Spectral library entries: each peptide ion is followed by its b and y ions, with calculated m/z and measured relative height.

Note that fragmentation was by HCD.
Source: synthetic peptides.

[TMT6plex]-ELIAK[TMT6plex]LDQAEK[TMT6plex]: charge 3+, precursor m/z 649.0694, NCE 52
[359.213,1000] b1+
[376.276,210] y1+
[472.297,670] b2+
[505.318,80] y2+
[507.342,20] b5++
[576.355,80] y3+
[585.381,280] b3+
[621.397,50] b7++
[656.418,160] b4+
[704.414,70] y4+
[785.466,20] b10++
[819.441,20] y5+
[932.525,20] y6+

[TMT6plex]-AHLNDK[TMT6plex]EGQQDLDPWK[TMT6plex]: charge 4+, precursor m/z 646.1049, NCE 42
[219.637,120] b2++
[276.179,50] b3++
[281.681,10] y2++
[301.207,280] b1+
[330.208,390] y3++
[333.200,140] b4++
[376.276,1000] y1+
[379.898,120] b6+++
[387.721,10] y4++
[390.714,150] b5++
[422.912,110] b7+++
[438.266,620] b2+
[441.919,130] b8+++
[484.605,90] b9+++
[527.291,20] b10+++
[551.350,90] b3+
[562.355,650] y2+
[565.634,50] b11+++
[569.343,120] b6++
[633.864,120] b7++
[659.408,670] y3+
[662.375,120] b8++
[665.393,30] b4+
[726.404,90] b9++
[774.435,60] y4+
[780.420,110] b5+
[790.433,40] b10++
[847.947,100] b11++
[887.519,10] y5+
[962.002,30] b13++

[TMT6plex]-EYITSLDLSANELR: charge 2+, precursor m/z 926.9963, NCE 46
[175.119,530] y1+
[288.203,400] y2+
[359.213,1000] b1+
[417.246,30] y3+
[522.276,620] b2+
[531.289,50] y4+
[602.326,40] y5+
[635.360,260] b3+
[689.358,40] y6+
[736.408,150] b4+
[802.442,250] y7+
[823.440,120] b5+
[917.469,20] y8+
[936.524,20] b6+
[1030.553,10] y9+
[1051.551,180] b7+
[1117.585,20] y10+
[1218.632,20] y11+

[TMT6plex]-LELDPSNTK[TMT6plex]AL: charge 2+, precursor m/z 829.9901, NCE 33
[343.254,174] b1+
[472.297,217] b2+
[560.397,43] y3+
[585.381,87] b3+
[700.408,1000] b4+
[728.924,174] b9++
[764.443,217] b10++
[959.572,826] y7+
[1074.599,87] y8+
[1187.683,43] y9+
[1316.726,43] y10+

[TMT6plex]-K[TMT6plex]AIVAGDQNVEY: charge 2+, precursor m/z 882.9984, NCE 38
[182.081,40] y1+
[499.842,80] b6++
[557.355,1000] b7++
[587.428,140] b1+
[621.385,530] b8++
[658.465,150] b2+
[678.406,650] b9++
[727.940,70] b10++
[771.549,160] b3+
[792.461,20] b11++
[870.618,130] b4+
[941.655,70] b5+
[998.676,30] b6+
[1113.703,130] b7+
[1241.762,30] b8+
[1355.805,30] b9+

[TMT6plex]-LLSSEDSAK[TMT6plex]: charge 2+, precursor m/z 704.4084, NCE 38
[343.254,1000] b1+
[376.276,720] y1+
[447.313,200] y2+
[456.338,470] b2+
[534.345,740] y3+
[543.370,230] b3+
[630.402,80] b4+
[649.372,200] y4+
[759.445,120] b5+
[778.414,50] y5+
[865.446,140] y6+
[874.472,510] b6+
[952.478,390] y7+
[961.504,110] b7+
[1032.541,100] b8+
[1065.562,230] y8+

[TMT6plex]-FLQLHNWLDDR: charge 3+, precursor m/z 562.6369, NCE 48
[175.119,650] y1+
[290.146,800] y2+
[377.239,960] b1+
[405.173,70] y3+
[434.766,30] b5++
[490.323,870] b2+
[491.787,40] b6++
[518.257,80] y4+
[618.381,1000] b3+
[704.336,100] y5+
[731.465,200] b4+
[818.379,100] y6+
[955.438,20] y7+

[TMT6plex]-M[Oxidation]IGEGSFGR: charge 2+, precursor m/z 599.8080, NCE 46
[175.119,1000] y1+
[232.140,220] y2+
[377.206,210] b1+
[379.209,320] y3+
[466.241,130] y4+
[490.290,40] b2+
[523.262,840] y5+
[547.311,70] b3+
[652.305,90] y6+
[676.354,20] b4+
[709.326,470] y7+
[733.375,40] b5+
[820.407,70] b6+
[822.410,360] y8+